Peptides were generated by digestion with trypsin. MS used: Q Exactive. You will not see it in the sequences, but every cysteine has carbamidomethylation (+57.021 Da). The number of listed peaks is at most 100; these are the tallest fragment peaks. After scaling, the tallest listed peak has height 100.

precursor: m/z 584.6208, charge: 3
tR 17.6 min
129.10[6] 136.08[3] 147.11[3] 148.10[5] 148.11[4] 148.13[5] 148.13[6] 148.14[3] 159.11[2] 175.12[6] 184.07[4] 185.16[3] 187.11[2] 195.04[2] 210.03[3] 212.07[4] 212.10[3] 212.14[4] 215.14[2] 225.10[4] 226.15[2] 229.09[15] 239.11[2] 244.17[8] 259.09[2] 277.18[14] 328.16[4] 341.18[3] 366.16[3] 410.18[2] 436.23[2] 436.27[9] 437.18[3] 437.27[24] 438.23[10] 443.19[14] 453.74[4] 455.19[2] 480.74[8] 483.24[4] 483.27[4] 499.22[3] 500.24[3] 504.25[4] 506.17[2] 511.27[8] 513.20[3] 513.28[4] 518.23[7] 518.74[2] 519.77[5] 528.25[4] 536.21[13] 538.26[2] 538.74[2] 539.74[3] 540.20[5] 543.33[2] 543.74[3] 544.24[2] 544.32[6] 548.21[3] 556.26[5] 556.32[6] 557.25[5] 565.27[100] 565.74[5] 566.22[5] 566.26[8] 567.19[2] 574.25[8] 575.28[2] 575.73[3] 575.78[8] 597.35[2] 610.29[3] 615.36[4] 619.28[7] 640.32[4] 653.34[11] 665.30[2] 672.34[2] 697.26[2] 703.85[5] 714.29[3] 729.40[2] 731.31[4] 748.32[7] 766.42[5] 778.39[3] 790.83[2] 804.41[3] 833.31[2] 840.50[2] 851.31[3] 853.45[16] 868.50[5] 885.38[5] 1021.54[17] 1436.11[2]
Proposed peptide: NNVQQM[Oxidation]PASLSQGHPK
How sure: very strong, 99%
PTMs: oxidation on M6; Calculated monoisotopic mass: 1750.8421 Da; Matched intensity: 23%; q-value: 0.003; Observed mass: 1750.841 Da; Stretches of unproven order: Q4-M6, P7-A8, S11-H14
Identified fragments:
147.11,y1 +K
244.17,y2 +P
653.34,y6
766.42,y7 +L
853.45,y8 +S
1021.54,y10 +PA
511.27,y10++
229.09,b2 +NN
328.16,b3 +V
731.31,b6 +QQM[Oxidation]
129.10,y1-H2O
226.15,y2-H2O
453.74,y9-H2O++
575.78,y11-H2O++
703.85,y13-H2O++
212.07,b2-NH3
566.26,b5-H2O
714.29,b6-NH3
410.18,internal SQGH